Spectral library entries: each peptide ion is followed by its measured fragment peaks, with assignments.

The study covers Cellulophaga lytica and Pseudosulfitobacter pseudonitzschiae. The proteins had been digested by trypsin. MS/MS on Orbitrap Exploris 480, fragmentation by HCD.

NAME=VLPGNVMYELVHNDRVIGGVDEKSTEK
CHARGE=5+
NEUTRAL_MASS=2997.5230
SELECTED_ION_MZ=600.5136
102.055(45)[Imm-E] 104.053(34)[Imm-M] 110.071(53)[Imm-H] 120.080(57)
127.087(37) 129.102(131)[y1-H2O] 130.087(41)[y1-NH3] 136.076(91)[Imm-Y]
147.113(85)[y1] 155.082(98) 172.072(62) 185.165(589)[a2]
186.124(50) 187.144(113) 213.160(225)[b2] 215.139(37)
230.078(29) 267.118(28) 269.124(147)[internal-PGN] 271.140(38)[internal-GNV]
293.114(32) 340.198(100) 352.185(186)[y6-H2O²⁺] 361.190(164)[y6²⁺]
368.194(156)[internal-PGNV] 377.203(29)[y3] 406.204(29) 418.705(32)[y7²⁺]
446.730(32) 464.234(95)[y4] 482.209(33) 499.235(93)[internal-PGNVM]
528.979(32) 551.293(318) 554.674(54) 554.881(29)
558.082(354)[y25⁵⁺] 558.281(425)[y25⁵⁺ iso1] 558.482(314)[y25⁵⁺ iso2] 558.679(133)[y25⁵⁺ iso3]
558.882(57) 572.793(38)[y11-H2O²⁺] 589.631(30) 592.329(44)[y5]
595.302(278)[y16³⁺] 605.555(33) 622.376(34) 628.320(111)[y17³⁺]
660.826(31) 665.578(43) 666.019(117)[y18³⁺] 689.342(195)
692.852(33) 693.099(174) 693.345(154) 693.583(85)
697.354(736) 697.600(999) 698.340(93) 703.035(39)
703.367(65)[y6-H2O] 709.037(118)[y19³⁺] 721.377(41)[y6] 735.911(37)
736.418(80) 762.412(39) 763.390(203)[y20³⁺] 767.397(28)
791.340(91) 792.463(40) 792.956(138) 807.075(251)[y21³⁺]
822.482(49) 823.490(78) 823.920(136)[y15²⁺] 838.403(41)
840.101(53)[y22³⁺] 840.422(94) 840.744(47) 849.926(35)
872.775(30) 875.480(35) 878.116(61)[y23³⁺] 878.441(112)
891.446(34) 892.452(265)[y16²⁺] 897.117(174)[y24³⁺] 904.434(39)
941.985(101)[y17²⁺] 984.994(29) 998.531(42)[y18²⁺] 999.036(59)[y18²⁺ iso1]
1004.528(63) 1033.513(37) 1034.529(31) 1049.515(50)[y10]
1063.064(51)[y19²⁺] 1063.547(87) 1144.588(57)[y20²⁺] 1210.114(37)[y21²⁺]
ID confidence: near certain

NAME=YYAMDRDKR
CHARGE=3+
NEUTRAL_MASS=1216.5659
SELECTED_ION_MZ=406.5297
102.055(11) 104.053(14)[Imm-M] 107.050(14) 110.071(15)
112.087(12)[Imm-R-NH3] 119.050(33) 120.081(36) 127.087(12)
129.102(156) 130.086(61) 136.076(999)[Imm-Y] 147.044(13)
147.113(227) 167.052(16) 175.090(16) 175.119(122)[y1]
204.134(23) 207.114(23)[internal-YA-CO] 233.165(99) 235.108(16)[internal-YA]
235.144(36) 237.123(13) 244.166(38) 249.159(15)
250.166(15) 253.166(21) 260.197(44) 261.160(49)
263.138(11) 272.136(15)[internal-DR] 287.676(49)[y4²⁺] 294.180(28)
299.140(193)[a2] 303.214(406)[y2] 310.121(11) 327.132(15)[b2]
330.118(12) 341.700(11) 345.187(16)[y5²⁺] 347.684(10)
363.203(12) 395.531(11) 397.218(11) 397.747(16)
398.177(24)[b3] 398.242(15) 400.229(13)[y3-H2O] 401.201(15)
410.708(39)[y6²⁺] 418.246(11)[y3] 422.225(19) 437.222(29)[y7-H2O²⁺]
437.714(63)[y7-NH3²⁺] 446.227(503)[y7²⁺] 474.210(11)[internal-AMDR] 475.295(21)
502.221(10) 517.255(19) 518.199(12)[internal-MDRD] 518.754(24)[y8-H2O²⁺]
519.249(37)[y8-NH3²⁺] 522.242(12)[b8²⁺] 527.759(452)[y8²⁺] 534.289(12)
535.287(23) 542.326(26) 545.763(16) 547.312(34)
548.312(52) 549.315(69) 586.344(13) 589.241(206)
608.387(27) 649.332(32) 665.412(16) 667.314(11)
672.346(29)[y5-NH3] 680.314(25) 694.365(26) 698.317(14)
700.403(24) 710.370(13) 711.375(14) 712.378(74)
717.336(33) 752.304(202) 754.303(10) 803.383(15)[y6-NH3]
880.395(36)
ID confidence: near certain

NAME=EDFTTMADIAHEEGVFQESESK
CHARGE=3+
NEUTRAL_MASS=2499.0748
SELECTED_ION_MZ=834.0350
102.055(112)[a1] 110.071(135)[Imm-H] 120.081(999)[Imm-F] 129.102(172)[y1-H2O]
130.086(48)[y1-NH3] 147.112(77)[y1] 157.097(42)[internal-GV] 181.061(74)
185.092(106)[internal-TT-H2O] 199.071(152) 203.103(41)[internal-TT] 217.082(162)[a2]
221.128(132)[internal-FT-CO] 227.066(232)[b2-H2O] 231.116(58) 233.096(42)[internal-TM]
234.145(260)[y2] 235.109(63) 245.077(595)[b2] 249.123(96)[internal-FT]
318.109(64) 328.126(50) 332.161(59) 346.138(142)
363.187(58)[y3] 364.150(44)[a3] 374.135(166)[b3-H2O] 392.145(150)[b3]
419.157(87)[internal-TMAD] 429.176(88) 447.187(71) 450.219(260)[y4]
457.171(223) 475.182(263)[b4-H2O] 493.194(60)[b4] 508.249(50)
520.207(58) 540.207(245) 558.219(333) 576.226(98)[b5-H2O]
579.262(167)[y5] 637.294(65) 639.288(46) 641.354(42)
689.258(57) 690.295(59)[y6-NH3] 691.649(44) 691.977(67)
703.315(321)[y12²⁺] 707.317(145)[y6] 720.349(45) 728.383(117)
738.833(167)[y13²⁺] 766.339(45) 768.339(49) 784.187(142)
784.436(211) 784.691(153) 784.924(87) 795.375(188)[y14²⁺]
805.940(42) 806.193(45) 816.023(52) 816.353(97)
823.365(42) 852.891(236)[y15²⁺] 854.389(352)[y7] 869.386(49)
877.476(195) 877.778(72) 879.406(53)[y16-H2O²⁺] 888.409(676)[y16²⁺]
922.423(44) 927.018(115) 944.926(44)[y17-H2O²⁺] 953.473(74)
953.928(593)[y17²⁺] 995.452(70)[y18-H2O²⁺] 995.950(106)[y18-NH3²⁺] 1004.453(848)[y18²⁺]
1010.476(232)[y9] 1033.587(53) 1034.059(48) 1037.476(56)
1045.249(54) 1045.945(84) 1046.472(74)[y19-NH3²⁺] 1053.469(53)
1054.981(494)[y19²⁺] 1119.505(44)[y20-H2O²⁺] 1121.512(52)[y10-H2O] 1128.516(219)[y20²⁺]
1139.518(245)[y10] 1154.489(67) 1155.525(43) 1186.524(49)
1255.561(49) 1268.567(294)[y11] 1405.626(239)[y12] 1476.665(180)[y13]
ID confidence: near certain